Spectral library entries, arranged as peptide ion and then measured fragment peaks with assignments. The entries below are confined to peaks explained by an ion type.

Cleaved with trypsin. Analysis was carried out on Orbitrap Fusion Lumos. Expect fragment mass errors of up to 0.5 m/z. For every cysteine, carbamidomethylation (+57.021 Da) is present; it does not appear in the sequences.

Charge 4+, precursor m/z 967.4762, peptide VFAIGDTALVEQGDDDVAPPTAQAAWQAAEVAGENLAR
602.33 (10)(y5+) 642.37 (10)(y6-NH3+)
659.39 (37)(y6+) 660.25 (7)(y6+ M+1)
730.42 (31)(y7+) 757.42 (8)(b8-H2O+)
775.46 (10)(b8+) 829.52 (19)(y8+)
888.57 (15)(b9+) 958.63 (25)(y9+)
987.60 (18)(b10+) 1026.30 (100)(y20++)
1029.59 (20)(y10+) 1061.79 (14)(y21++)
1100.70 (24)(y11+) 1228.72 (16)(y12+)
1244.74 (8)(b12+) 1414.81 (16)(y13+)
1485.82 (12)(y14+) 1556.84 (8)(y15+)
1646.79 (9)(b16+) 1685.00 (7)(y16+)
Conf.: 0.99